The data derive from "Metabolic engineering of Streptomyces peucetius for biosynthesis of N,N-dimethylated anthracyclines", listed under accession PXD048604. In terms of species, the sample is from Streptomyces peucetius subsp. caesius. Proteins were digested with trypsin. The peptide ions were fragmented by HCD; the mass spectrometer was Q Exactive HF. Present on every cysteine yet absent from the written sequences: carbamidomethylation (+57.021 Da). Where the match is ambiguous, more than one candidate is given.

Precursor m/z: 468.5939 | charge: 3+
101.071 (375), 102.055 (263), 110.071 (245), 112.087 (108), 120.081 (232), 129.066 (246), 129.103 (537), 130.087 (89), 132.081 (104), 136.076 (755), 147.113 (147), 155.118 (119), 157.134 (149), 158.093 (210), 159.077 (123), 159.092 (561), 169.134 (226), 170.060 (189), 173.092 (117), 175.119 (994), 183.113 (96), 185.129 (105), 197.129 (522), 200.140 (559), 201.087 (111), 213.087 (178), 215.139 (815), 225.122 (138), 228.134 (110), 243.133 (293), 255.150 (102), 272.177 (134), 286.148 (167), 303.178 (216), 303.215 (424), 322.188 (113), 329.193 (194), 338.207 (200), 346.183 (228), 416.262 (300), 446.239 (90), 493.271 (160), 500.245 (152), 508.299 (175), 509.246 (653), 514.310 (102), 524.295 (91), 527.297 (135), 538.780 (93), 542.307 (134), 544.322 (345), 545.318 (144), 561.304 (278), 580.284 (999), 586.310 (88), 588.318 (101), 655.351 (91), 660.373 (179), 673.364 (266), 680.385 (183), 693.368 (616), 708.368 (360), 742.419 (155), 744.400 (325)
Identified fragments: immonium Q 101.071 | immonium E 102.055 | immonium R-NH3 112.087 | immonium F 120.081 | y1-NH3 158.093 | y1 175.119 | y2-NH3 286.148 | y2 303.178 | y3 416.262 | y4-NH3 527.297 | y4 544.322 | b5 561.304 | y5-H2O 655.351 | b6 660.373 | y5 673.364 | y6 744.400
Sequence: FKGEVVAEQLQR
Match confidence: almost certain, 99%
Also possible: n/a
Modifications: none; Calculated monoisotopic mass: 1402.7569 Da; Precursor error: +2.1 ppm; Intensity explained: 27%; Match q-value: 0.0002; Order not shown by the fragments: F1-V5